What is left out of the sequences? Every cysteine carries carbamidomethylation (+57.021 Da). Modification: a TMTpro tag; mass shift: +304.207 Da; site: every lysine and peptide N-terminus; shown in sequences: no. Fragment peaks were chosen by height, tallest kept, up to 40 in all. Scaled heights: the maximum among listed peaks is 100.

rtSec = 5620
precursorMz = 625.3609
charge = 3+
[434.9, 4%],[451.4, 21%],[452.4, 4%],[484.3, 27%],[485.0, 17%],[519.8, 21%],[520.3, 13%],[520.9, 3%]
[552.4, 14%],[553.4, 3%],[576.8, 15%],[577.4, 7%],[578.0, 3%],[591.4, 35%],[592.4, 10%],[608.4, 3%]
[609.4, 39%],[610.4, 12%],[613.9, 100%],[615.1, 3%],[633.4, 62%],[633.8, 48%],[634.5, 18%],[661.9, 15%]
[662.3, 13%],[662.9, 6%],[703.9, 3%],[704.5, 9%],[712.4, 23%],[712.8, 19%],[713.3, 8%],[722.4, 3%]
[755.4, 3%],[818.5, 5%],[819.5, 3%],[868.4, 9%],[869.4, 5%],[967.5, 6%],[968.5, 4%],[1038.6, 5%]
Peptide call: GDMFLVANLGTK
Estimated confidence: 99%
Alternatives: nothing close
Mods: only the fixed ones | Mass error: -1.1 ppm | Intensity explained: 57% | Bond coverage: 9 of 11 | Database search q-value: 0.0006 | Neutral mass: 1873.061 Da | Stretches of unproven order: G1-M3
Peak annotations:
- y1, 451.4
- y2, 552.4
- y3, 609.4
- y4, 722.4
- b3, 608.4
- b4, 755.4
- b5, 868.4
- b6, 967.5
- b6 2+, 484.3
- b7, 1038.6
- b7 2+, 519.8
- b8 2+, 576.8
- b9 2+, 633.4
- b10 2+, 661.9
- b11 2+, 712.4
- y3-H2O, 591.4
- y4-H2O, 704.5
- y5-H2O, 818.5
- y1 M+1, 452.4
- y2 M+1, 553.4
- y3-H2O M+1, 592.4
- y3 M+1, 610.4
- b5 M+1, 869.4
- b6 M+1, 968.5

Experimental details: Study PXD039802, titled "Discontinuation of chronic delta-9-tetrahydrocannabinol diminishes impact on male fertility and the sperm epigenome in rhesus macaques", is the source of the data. This sample is of Macaca mulatta origin. Digestion was done with trypsin. The instrument used was Orbitrap Fusion. Fragment tolerance: 0.5 m/z.